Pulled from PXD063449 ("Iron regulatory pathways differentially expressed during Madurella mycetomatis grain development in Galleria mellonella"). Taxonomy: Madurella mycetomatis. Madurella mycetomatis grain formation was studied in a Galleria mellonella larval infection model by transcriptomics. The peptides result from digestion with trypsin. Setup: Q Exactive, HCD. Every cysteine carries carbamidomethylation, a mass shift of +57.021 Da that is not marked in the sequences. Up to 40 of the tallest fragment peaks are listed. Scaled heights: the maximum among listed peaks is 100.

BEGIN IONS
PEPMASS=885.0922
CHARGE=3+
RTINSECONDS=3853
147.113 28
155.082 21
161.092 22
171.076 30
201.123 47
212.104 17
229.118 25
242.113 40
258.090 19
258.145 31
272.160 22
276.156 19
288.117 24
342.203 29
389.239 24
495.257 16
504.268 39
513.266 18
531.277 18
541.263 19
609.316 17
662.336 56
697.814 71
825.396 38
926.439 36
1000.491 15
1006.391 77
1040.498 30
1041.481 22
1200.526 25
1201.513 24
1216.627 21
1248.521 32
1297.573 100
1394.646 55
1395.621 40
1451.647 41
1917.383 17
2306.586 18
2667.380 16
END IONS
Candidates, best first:
1. TSATGLTADLSLAGPPCNTYGTDLEK, very strong
Mods: only the fixed ones | Precursor mass error: -1.5 ppm | Bond coverage: 13 of 25 | Observed mass: 2652.255 Da
Peak labels: y11 (1297.57); y12(2+) (697.81); y6 (662.34); internal LS (201.12); y13 (1451.65); b3-18 (242.11); y4 (504.27); y7 (825.40); y8 (926.44); y2-18 (258.15); b2-18 (171.08); y9 (1040.50); y1 (147.11); internal DL (229.12); y10 (1200.53); y3 (389.24); internal TAD (288.12); a2 (161.09); internal TGL (272.16); internal GP (155.08); internal PC (258.09); y2 (276.16); b6-18 (513.27); b6 (531.28); b11-18 (1000.49)